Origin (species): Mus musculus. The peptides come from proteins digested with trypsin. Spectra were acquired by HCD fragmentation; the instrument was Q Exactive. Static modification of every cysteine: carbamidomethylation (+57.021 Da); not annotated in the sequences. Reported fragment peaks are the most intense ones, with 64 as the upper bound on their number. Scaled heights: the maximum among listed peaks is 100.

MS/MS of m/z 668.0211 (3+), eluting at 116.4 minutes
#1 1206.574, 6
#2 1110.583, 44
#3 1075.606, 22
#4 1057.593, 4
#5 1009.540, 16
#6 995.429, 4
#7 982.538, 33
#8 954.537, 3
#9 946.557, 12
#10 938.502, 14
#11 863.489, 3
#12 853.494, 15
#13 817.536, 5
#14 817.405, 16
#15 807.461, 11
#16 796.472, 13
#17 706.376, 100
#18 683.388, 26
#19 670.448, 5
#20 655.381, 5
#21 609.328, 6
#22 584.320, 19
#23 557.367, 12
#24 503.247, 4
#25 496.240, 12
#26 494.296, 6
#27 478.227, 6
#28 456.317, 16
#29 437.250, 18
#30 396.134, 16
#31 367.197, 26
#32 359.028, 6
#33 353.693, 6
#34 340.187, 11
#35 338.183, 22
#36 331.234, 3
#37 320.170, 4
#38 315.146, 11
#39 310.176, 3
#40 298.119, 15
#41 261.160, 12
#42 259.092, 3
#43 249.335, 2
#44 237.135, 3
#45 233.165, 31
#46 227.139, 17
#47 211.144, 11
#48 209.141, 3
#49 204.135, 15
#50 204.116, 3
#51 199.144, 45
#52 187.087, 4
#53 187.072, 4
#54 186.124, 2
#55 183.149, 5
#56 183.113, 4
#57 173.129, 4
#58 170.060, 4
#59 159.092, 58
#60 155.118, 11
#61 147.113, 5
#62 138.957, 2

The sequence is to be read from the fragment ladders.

The precursor appears at m/z 668.0211 with charge 3+; its neutral mass is 2001.041 Da.

Take water plus a proton (19.018) as the start and read the y series from the C-terminus:
y1 147.113: +128.095 = K
y2 204.135: +57.022 = G
y3 367.197: +163.062 = Y
y4 496.240: +129.043 = E
y5 609.328: +113.088 = L/I
y6 706.376: +97.048 = P
y? 1206.574: +500.198 = a stretch of undetermined residues
Whole peptide (MH+) minus the last y ion: 795.47 = a stretch of undetermined residues

The b series is read from the N-terminus and starts from a proton (1.007):
b? 338.183: +337.176 = a stretch of undetermined residues
b? 437.250: +99.067 = V
b? 584.320: +147.070 = F
b? 683.388: +99.068 = V
b? 796.472: +113.084 = L/I
b? 853.494: +57.022 = G
b? 982.538: +129.044 = E

b 982.538 plus y 706.376 differs from the neutral mass plus two protons by 314.14 = possibly Q + W (order not shown)

Sequence with mass gaps: (337.176 Da)VFVLGE(314.14 Da)PLEYGK. L = Leu or Ile.

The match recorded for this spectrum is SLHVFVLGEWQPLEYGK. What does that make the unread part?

- SLH: calculated 337.175, observed 337.176
- WQ: calculated 314.138, observed 314.14
Calculated mass 2001.036 Da; observed 2001.041 Da.

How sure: 99%
Annotated peaks:
m/z 147.113: y(1)+
m/z 159.092: W immonium
m/z 173.129: a(2)+
m/z 183.113: b(2)-H2O+
m/z 183.149: PL-CO internal
m/z 186.124: y(2)-H2O+
m/z 187.072: GE internal
m/z 204.135: y(2)+
m/z 209.141: HV-CO internal
m/z 211.144: PL internal
m/z 237.135: HV internal
m/z 315.146: WQ internal
m/z 320.170: b(3)-H2O+
m/z 338.183: b(3)+
m/z 340.187: PLE internal
m/z 353.693: y(6)++
m/z 367.197: y(3)+
m/z 437.250: b(4)+
m/z 478.227: y(4)-H2O+
m/z 496.240: y(4)+
m/z 503.247: PLEY internal
m/z 584.320: b(5)+
m/z 609.328: y(5)+
m/z 683.388: b(6)+
m/z 706.376: y(6)+
m/z 796.472: b(7)+
m/z 817.405: y(7)-NH3+
m/z 853.494: b(8)+
m/z 954.537: a(9)+
m/z 982.538: b(9)+
m/z 1206.574: y(10)+